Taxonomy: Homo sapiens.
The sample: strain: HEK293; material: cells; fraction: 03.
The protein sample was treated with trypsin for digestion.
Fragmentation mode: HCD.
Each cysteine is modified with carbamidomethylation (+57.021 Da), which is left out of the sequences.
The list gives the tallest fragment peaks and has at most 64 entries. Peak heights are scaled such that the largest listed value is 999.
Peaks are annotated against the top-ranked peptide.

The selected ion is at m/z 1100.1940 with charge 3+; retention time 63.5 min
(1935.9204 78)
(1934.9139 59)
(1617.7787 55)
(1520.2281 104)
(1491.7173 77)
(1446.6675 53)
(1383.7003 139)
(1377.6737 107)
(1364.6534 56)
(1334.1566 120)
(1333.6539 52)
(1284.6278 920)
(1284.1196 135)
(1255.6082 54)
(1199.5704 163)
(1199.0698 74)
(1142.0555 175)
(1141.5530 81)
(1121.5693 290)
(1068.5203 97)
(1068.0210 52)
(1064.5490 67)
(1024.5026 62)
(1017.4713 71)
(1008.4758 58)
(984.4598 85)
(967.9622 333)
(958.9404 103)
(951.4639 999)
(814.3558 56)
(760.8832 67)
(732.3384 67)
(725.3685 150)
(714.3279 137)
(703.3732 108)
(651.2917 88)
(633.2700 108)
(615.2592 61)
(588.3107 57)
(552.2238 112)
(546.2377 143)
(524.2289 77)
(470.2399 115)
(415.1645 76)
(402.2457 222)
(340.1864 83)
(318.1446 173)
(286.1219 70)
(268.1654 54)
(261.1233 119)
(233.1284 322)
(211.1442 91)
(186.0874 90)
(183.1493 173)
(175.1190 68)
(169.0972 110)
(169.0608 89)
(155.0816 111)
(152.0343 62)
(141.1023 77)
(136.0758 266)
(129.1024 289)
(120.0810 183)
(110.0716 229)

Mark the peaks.
175.1190: y1 +R, 402.2457: y3 +NL, 588.3107: y5 +AD, 725.3685: y6 +H, 951.4639: y8 +PE, 1064.5490: y9 +I, 1121.5693: y10 +G, 1284.6278: y11 +Y, 1383.7003: y12 +V, 760.8832: y13^2 +H, 1934.9139: y17, 967.9622: y17^2, 1024.5026: y18^2 +L, 1068.0210: y19^2 +S, 1141.5530: y20^2 +F, 1199.0698: y21^2 +D, 1255.6082: y22^2 +L, 1284.1196: y23^2 +G, 1333.6539: y24^2 +V, 261.1233: b2 +PY, 318.1446: b3 +G, 546.2377: b5 +PM, 633.2700: b6 +S, 732.3384: b7 +V, 1017.4713: b10 +GLD, 1364.6534: b13 +FSL, 615.2592: b6-H2O, 714.3279: b7-H2O, 233.1284: a2, 155.0816: int(GP), 183.1493: int(LP-CO), 211.1442: int(LP), 268.1654: int(LPG), 286.1219: int(GPM), 340.1864: int(IPE), 415.1645: int(PGME), 552.2238: int(PGMEH), 651.2917: int(PGMEHV), 110.0716: H immonium, 120.0810: F immonium, 136.0758: Y immonium, 1068.5203: y19^2 iso1, 1142.0555: y20^2 iso1, 1199.5704: y21^2 iso1, 1334.1566: y24^2 iso1, 1935.9204: y17 iso1

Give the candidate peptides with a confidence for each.
1. PYGPMSVGLDFSLPGMEHVYGIPEHADNLR (confidence 0.99)